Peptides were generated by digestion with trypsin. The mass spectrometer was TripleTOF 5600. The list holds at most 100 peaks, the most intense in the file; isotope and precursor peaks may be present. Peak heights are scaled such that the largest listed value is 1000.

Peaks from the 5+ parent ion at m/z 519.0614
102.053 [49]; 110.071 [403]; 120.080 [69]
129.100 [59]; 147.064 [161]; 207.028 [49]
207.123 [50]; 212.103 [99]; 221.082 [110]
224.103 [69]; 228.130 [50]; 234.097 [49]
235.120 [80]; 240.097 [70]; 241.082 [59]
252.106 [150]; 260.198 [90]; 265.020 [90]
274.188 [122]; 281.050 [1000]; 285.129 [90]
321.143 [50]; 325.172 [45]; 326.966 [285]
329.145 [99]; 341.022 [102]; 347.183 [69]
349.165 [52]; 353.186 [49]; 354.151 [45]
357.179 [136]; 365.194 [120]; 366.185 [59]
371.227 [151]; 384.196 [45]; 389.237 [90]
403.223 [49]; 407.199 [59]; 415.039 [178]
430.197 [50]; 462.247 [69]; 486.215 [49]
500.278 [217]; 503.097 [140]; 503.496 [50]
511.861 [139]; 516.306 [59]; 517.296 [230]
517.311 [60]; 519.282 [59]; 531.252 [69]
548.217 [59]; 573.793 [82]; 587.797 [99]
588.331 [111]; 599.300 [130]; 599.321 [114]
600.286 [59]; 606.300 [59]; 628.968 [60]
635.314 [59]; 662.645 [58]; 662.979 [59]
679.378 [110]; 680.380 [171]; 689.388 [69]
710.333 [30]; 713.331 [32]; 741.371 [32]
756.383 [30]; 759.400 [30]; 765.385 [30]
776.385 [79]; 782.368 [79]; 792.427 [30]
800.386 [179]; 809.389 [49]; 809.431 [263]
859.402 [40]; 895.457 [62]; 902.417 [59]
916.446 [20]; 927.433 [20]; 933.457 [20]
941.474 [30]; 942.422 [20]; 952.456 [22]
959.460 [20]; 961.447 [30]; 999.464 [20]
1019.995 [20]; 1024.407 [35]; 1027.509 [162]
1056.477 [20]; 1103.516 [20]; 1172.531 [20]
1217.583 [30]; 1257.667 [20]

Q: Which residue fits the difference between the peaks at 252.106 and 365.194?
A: The separation is 113.088, consistent with leucine or isoleucine (L/I) at residue mass 113.084.

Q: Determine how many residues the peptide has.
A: A total of 24 residues.

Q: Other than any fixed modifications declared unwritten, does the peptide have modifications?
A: None to report.

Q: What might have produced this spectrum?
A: HNLPHNSLNFVFHGGSGSTAQEIK (near certain)

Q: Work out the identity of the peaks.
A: 110.071 = immonium H; 517.296 = y4+; 500.278 = y4-NH3+; 800.386 = b7+; 1027.509 = b9+; 371.227 = y3-H2O+; 252.106 = b2+; 357.179 = b6++; 599.300 = b5+; 365.194 = b3+; 588.331 = y5+; 587.797 = b10++; 329.145 = internal AQE; 260.198 = y2+; 389.237 = y3+; 782.368 = b7-H2O+; 347.183 = b3-H2O+; 120.080 = immonium F; 462.247 = b4+; 689.388 = y6+; 895.457 = b8-H2O+; 349.165 = internal PHN; 430.197 = internal TAQE; 234.097 = b2-H2O+; 759.400 = y7-NH3+

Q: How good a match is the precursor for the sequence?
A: Calculation gives m/z 519.0608, hence an error of +1.1 ppm.

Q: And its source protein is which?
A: Fructose-bisphosphate aldolase class 2 (fbaA, P0AB72, Escherichia coli), residues 253 to 276.

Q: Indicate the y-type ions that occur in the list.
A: y2, y3, y4, y5 and y6.